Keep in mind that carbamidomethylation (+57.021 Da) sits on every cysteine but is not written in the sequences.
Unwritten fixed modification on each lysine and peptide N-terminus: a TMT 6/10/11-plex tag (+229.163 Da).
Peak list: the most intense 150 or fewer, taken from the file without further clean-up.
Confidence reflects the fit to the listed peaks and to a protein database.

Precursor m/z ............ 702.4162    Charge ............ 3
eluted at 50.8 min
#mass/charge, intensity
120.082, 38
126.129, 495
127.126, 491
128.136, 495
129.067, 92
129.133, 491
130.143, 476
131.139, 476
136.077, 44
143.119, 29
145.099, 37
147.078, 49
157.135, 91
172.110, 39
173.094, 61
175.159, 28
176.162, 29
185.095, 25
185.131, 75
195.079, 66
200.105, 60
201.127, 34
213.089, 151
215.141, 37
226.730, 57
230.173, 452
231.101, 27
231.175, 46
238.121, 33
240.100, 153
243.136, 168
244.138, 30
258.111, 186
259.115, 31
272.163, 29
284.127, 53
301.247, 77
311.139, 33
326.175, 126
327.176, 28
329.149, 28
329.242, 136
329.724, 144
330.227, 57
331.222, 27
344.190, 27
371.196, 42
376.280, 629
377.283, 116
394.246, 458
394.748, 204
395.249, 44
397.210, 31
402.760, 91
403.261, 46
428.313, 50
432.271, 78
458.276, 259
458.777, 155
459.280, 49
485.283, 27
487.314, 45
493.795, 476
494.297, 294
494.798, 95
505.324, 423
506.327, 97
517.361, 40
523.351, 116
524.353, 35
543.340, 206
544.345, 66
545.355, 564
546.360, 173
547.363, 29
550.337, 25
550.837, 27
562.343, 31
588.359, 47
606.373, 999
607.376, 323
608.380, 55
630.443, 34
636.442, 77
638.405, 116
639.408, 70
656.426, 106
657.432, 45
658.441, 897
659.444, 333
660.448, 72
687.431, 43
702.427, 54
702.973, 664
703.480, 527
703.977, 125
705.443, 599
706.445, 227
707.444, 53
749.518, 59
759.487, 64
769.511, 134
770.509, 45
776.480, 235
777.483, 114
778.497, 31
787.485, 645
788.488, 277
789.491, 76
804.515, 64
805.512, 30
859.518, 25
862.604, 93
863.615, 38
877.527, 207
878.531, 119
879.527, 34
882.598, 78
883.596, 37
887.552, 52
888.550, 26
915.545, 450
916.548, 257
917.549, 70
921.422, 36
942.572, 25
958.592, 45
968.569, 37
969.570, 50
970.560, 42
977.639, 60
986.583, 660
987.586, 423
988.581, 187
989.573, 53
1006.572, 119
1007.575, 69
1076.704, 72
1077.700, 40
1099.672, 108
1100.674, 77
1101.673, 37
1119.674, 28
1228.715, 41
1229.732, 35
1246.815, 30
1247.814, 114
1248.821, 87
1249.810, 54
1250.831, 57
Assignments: 376.280 [y1 +K] | 505.324 [y2 +E] | 606.373 [y3 +T] | 705.443 [y4 +V] | 776.480 [y5 +A] | 877.527 [y6 +T] | 1006.572 [y7 +E] | 331.222 [b1 +T] | 432.271 [b2 +T] | 545.355 [b3 +L] | 658.441 [b4 +L] | 787.485 [b5 +E] | 915.545 [b6 +Q] | 986.583 [b7 +A] | 1099.672 [b8 +L] | 1228.715 [b9 +E] | 487.314 [y2-H2O] | 588.359 [y3-H2O] | 687.431 [y4-H2O] | 859.518 [y6-H2O] | 968.569 [b7-H2O] | 517.361 [a3] | 630.443 [a4] | 759.487 [a5] | 887.552 [a6] | 958.592 [a7] | 145.099 [int. TA-CO] | 157.135 [int. AL-CO] | 172.110 [int. QA-CO] | 173.094 [int. TA] | 185.131 [int. AL] | 200.105 [int. QA] | 201.127 [int. VT] | 213.089 [int. ET-H2O] | 215.141 [int. TL] | 231.101 [int. ET] | 240.100 [int. EQ-H2O] | 243.136 [int. LE] | 258.111 [int. EQ] | 272.163 [int. TAV] | 311.139 [int. EQA-H2O] | 326.175 [int. LET-H2O] | 329.149 [int. EQA] | 344.190 [int. LET] | 371.196 [int. LEQ] | 230.173 [intact tag] | 126.129 [reporter] | 127.126 [reporter] | 128.136 [reporter] | 129.133 [reporter] | 130.143 [reporter] | 131.139 [reporter] | 231.175 [intact tag 13C] | 244.138 [int. LE 13C] | 259.115 [int. EQ 13C] | 327.176 [int. LET-H2O 13C] | 377.283 [y1 13C] | 506.327 [y2 13C] | 546.360 [b3 13C] | 547.363 [b3 13C2] | 607.376 [y3 13C] | 608.380 [y3 13C2] | 659.444 [b4 13C] | 660.448 [b4 13C2] | 706.445 [y4 13C] | 707.444 [y4 13C2] | 777.483 [y5 13C] | 778.497 [y5 13C2] | 788.488 [b5 13C] | 789.491 [b5 13C2] | 878.531 [y6 13C] | 879.527 [y6 13C2] | 888.550 [a6 13C] | 916.548 [b6 13C] | 917.549 [b6 13C2] | 987.586 [b7 13C] | 988.581 [b7 13C2] | 989.573 [b7 13C3] | 1007.575 [y7 13C] | 1100.674 [b8 13C] | 1101.673 [b8 13C2] | 1229.732 [b9 13C]
Putative IDs: {"TTLLEQALETAVTEK": 0.99}
Elemental formula: C87[13C]8H163N19[15N]2O31
Observed mass: 2104.227 Da
Residues the ladder does not order: none

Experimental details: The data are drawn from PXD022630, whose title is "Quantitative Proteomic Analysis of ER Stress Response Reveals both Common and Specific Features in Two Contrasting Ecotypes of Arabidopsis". The sample was sourced from Arabidopsis thaliana. Conditions of this sample: material: whole seedlings. Digestion of the proteins employed trypsin. Acquisition: HCD on Q Exactive.